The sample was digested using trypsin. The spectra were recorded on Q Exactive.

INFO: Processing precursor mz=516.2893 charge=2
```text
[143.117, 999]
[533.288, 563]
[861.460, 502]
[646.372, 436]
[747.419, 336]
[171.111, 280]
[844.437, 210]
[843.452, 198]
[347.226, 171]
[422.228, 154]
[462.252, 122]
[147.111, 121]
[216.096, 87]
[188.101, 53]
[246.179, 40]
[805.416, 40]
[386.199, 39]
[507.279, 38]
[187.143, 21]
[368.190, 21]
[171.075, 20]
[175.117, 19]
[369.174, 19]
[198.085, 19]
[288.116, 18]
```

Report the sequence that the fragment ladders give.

The precursor appears at m/z 516.2893 with charge 2+; its neutral mass is 1030.564 Da.

y fragments, read from the C-terminus, starting with one water and one proton (19.018):
y1 147.111: +128.093 = K
y2 246.179: +99.068 = V
y3 347.226: +101.047 = T
y4 462.252: +115.026 = D
y5 533.288: +71.036 = A
y6 646.372: +113.084 = L/I
y7 747.419: +101.047 = T
y8 861.460: +114.041 = N
Remaining mass between the last y ion and MH+: 170.11 = a gap, perhaps A + V, or G + L/I

For the b series, read from the N-terminus and start from a proton (1.007):
b2 171.111: +170.104 = a gap, perhaps A + V, or G + L/I
b4 386.199: +215.088 = a gap, perhaps N + T, or Q + S

Putting the steps together: [gap 170.104]NTLADTVK. This is not a full sequence. Any L could be I.

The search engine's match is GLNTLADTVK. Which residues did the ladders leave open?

Gap 170.104 -> GL (170.106)
Whole peptide: calculated 1030.566 Da, measured 1030.564.

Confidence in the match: 99%
Assigned peaks: y1 (147.111) | y2 (246.179) | y3 (347.226) | y4 (462.252) | y5 (533.288) | y6 (646.372) | y7 (747.419) | y8 (861.460) | b2 (171.111) | b4 (386.199) | y8-18 (843.452) | y8-17 (844.437) | y8-18^2 (422.228) | b4-18 (368.190) | b4-17 (369.174) | a2 (143.117) | precursor-18^2 (507.279) | int(NT-28) (188.101) | int(NT-18) (198.085) | int(NT) (216.096) | int(ADT) (288.116)